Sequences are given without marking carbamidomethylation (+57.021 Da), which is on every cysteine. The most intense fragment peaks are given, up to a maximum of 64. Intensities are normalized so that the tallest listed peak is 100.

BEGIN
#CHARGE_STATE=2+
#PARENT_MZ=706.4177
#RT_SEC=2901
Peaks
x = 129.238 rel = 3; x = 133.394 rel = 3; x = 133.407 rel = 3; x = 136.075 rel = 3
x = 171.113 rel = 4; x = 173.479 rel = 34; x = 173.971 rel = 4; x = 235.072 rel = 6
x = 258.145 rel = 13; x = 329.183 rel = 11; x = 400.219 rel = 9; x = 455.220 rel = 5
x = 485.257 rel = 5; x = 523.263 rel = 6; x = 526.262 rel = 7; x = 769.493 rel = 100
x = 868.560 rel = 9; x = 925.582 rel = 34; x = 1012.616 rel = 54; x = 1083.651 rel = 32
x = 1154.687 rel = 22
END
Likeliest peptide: SAVAASGVPSLLLAR 90%
Modifications: none | Elemental formula: C62H110N18O19 | Precursor mass error: +1.0 ppm | Share of listed intensity explained: 80% | Cleavages seen: 6 of 14 | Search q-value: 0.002 | Protein match: 60S ribosomal protein L2 (rpl4, T0TB34) | Protein positions: 126-140 | Species: Schizosaccharomyces japonicus | Order taken from the database: S1-V3, P9-R15
Annotated peaks: 769.493 [y7] | 868.560 [y8] | 925.582 [y9] | 1012.616 [y10] | 1083.651 [y11] | 1154.687 [y12] | 258.145 [b3] | 329.183 [b4] | 400.219 [b5] | 526.262 [b7-H2O] | 171.113 [internal AV]

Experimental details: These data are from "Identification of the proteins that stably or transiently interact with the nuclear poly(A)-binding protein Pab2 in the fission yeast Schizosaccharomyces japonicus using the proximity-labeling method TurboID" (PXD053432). The sample derives from Schizosaccharomyces japonicus. The study asks which proteins stably or transiently associate with the nuclear poly(A)-binding protein Pab2 in fission yeast Schizosaccharomyces japonicus, as part of work on Pab2's role in centromeric heterochromatin. Biotinylated proteins from a strain expressing Pab2-TurboID were compared with those from the untagged parental strain. Experimental condition: material: vegetative cells; genotype: parental strain (untagged); treatment: no bait (parental control); extract: streptavidin enrichment of biotinylated proteins. Proteins were digested with trypsin. Instrument = Orbitrap Fusion; fragmentation = HCD.